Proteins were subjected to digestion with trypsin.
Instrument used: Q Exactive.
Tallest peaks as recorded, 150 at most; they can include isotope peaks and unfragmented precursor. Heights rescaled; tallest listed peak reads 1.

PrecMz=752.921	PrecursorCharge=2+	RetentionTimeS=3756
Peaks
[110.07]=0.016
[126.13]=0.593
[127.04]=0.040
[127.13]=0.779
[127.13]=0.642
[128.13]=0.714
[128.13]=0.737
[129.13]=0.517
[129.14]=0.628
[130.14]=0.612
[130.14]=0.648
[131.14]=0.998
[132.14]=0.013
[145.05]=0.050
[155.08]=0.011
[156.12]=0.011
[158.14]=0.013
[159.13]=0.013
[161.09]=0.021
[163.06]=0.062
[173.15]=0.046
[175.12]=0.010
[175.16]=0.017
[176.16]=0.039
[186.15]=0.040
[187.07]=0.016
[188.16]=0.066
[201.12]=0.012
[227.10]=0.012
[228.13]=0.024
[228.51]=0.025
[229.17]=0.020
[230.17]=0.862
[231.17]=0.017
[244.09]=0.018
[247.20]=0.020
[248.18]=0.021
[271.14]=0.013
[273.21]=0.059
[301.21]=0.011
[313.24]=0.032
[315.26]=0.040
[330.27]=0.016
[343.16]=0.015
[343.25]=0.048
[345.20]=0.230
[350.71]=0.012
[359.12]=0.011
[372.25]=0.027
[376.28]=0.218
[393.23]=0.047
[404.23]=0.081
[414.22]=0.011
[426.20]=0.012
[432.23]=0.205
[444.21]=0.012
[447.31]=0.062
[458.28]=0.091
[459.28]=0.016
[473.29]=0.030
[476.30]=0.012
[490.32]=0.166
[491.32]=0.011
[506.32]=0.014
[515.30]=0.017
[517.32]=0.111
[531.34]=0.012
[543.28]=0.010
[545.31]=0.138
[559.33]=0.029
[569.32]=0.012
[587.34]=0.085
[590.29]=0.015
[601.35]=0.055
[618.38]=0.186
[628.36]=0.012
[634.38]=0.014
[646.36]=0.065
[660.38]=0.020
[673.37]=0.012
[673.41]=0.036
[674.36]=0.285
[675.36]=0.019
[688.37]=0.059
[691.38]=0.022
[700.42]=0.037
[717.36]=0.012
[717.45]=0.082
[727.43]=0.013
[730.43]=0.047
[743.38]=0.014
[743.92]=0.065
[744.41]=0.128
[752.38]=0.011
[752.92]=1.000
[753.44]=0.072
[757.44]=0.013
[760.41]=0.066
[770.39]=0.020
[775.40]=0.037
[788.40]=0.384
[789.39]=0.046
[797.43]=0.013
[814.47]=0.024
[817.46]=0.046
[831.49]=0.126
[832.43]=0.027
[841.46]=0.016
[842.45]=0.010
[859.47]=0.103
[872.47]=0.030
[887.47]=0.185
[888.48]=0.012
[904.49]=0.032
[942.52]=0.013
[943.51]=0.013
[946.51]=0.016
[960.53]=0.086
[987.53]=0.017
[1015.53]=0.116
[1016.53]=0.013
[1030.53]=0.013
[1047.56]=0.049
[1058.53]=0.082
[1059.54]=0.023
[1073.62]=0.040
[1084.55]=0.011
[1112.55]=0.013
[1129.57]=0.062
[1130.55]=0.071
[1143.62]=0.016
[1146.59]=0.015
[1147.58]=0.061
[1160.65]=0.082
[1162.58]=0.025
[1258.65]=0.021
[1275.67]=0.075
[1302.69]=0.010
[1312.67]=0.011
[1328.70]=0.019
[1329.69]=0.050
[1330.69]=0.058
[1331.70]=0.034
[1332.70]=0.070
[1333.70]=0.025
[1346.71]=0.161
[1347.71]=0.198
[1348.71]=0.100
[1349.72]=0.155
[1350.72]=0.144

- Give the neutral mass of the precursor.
  1503.827 Da, obtained as 2 × (m/z − 1.00728).

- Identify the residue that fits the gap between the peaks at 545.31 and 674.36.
  Delta = 129.05; match: glutamate (E) (residue mass 129.04).

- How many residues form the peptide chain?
  It has 9 residues.

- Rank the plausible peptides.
  [TMT6plex]-DSLENVQNK[TMT6plex]
Estimated confidence: very strong

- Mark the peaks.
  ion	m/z
tag reporter	126.13
tag reporter	127.13
tag reporter	127.13
tag reporter	128.13
tag reporter	128.13
tag reporter	129.13
tag reporter	129.14
tag reporter	130.14
tag reporter	130.14
tag reporter	131.14
tag reporter isotope	132.14
internal SL	201.12
internal VQ	228.13
tag ion	230.17
tag ion isotope	231.17
internal EN	244.09
internal ENV	343.16
b1	345.20
y4-NH3(2+)	350.71
y1	376.28
a2	404.23
b2-H2O	414.22
b2	432.23
internal SLEN	444.21
y2-NH3	473.29
y2	490.32
y2 isotope	491.32
a3	517.32
b3	545.31
y3-NH3	601.35
y3	618.38
a4	646.36
b4	674.36
b4 isotope	675.36
y4-NH3	700.42
y4	717.45
precursor-H2O(2+)	743.92
precursor-NH3(2+)	744.41
precursor(2+)	752.92
a5	760.41
b5-H2O	770.39
b5	788.40
y5-NH3	814.47
y5	831.49
a6	859.47
b6	887.47
b6 isotope	888.48
y6-H2O	942.52
y6-NH3	943.51
y6	960.53
a7	987.53
b7	1015.53
b7 isotope	1016.53
y7	1073.62
b8-NH3	1112.55
b8	1129.57
y8-NH3	1143.62
y8	1160.65